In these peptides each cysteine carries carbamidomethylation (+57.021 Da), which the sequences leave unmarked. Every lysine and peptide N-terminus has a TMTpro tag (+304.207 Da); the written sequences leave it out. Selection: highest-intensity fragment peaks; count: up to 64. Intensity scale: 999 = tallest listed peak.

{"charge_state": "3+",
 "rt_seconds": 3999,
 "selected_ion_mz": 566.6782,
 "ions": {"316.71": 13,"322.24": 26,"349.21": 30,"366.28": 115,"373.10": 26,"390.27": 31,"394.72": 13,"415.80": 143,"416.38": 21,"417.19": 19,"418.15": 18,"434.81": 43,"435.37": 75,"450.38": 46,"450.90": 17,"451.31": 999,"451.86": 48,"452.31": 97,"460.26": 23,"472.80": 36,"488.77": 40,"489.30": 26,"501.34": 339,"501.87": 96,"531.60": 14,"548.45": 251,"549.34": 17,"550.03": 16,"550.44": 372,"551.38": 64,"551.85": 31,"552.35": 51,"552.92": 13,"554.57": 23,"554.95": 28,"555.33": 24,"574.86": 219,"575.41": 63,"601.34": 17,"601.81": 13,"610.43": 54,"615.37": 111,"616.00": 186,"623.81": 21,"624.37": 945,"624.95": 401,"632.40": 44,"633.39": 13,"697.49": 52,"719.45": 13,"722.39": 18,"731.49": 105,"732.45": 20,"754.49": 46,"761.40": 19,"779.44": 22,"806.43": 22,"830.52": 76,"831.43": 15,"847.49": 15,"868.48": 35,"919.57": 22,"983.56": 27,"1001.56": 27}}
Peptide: QAQVVNGFVK (confidence 0.99)
Modifications: only the fixed ones | Molecular formula: C65[13C]14H130N16[15N]4O20 | Intensity explained: 66% | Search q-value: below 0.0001 | Protein: Putative large secreted protein (KY5_1825, A0A291Q5T2) | Location: 504-513 | Species: Streptomyces formicae | Neutral mass: 1697.013 Da
Peak assignments:
m/z 451.31: y1 +K
m/z 550.44: y2 +V
m/z 697.49: y3 +F
m/z 754.49: y4 +G
m/z 868.48: y5 +N
m/z 434.81: y5++
m/z 632.40: b3 +QAQ
m/z 731.49: b4 +V
m/z 366.28: b4++
m/z 830.52: b5 +V
m/z 415.80: b5++
m/z 472.80: b6++ +N
m/z 1001.56: b7 +G
m/z 501.34: b7++
m/z 574.86: b8++ +F
m/z 624.37: b9++ +V
m/z 983.56: b7-H2O
m/z 615.37: b3-NH3 or b9-H2O++
m/z 551.38: y2 iso1
m/z 633.39: b3 iso1
m/z 732.45: b4 iso1
m/z 831.43: b5 iso1

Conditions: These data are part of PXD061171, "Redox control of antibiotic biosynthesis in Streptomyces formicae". Species sampled: Streptomyces formicae. Recorded for this sample: material: whole-cell biomass; medium: SFM agar; time: 5 days growth. Digestion enzyme: trypsin. These are CID spectra acquired on Orbitrap Eclipse. The fragment scans are low resolution (about ±0.5 m/z).